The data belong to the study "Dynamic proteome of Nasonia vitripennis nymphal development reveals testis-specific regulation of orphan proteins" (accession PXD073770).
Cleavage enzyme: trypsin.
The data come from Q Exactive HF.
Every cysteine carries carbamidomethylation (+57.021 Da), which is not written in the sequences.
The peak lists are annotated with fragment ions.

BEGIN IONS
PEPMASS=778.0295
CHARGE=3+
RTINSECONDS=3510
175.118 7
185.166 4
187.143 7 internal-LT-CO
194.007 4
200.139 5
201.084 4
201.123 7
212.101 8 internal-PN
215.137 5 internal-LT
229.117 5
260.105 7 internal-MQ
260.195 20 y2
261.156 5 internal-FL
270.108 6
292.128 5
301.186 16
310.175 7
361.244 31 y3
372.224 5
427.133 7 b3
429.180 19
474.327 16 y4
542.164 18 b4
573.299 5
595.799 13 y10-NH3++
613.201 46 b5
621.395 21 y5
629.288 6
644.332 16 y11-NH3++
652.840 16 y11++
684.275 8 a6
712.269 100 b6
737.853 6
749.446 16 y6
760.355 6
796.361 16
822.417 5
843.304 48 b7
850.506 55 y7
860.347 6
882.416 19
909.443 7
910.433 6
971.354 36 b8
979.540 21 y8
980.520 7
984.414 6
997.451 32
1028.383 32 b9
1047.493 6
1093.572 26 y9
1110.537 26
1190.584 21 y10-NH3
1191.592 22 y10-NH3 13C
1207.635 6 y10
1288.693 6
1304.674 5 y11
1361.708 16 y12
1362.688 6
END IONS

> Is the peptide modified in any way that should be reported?
Modifications to report: none.

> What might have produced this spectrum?
CEHDAVMQGPNNETQFLTIK
Conf.: near certain, 99%

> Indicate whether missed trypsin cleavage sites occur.
It has none.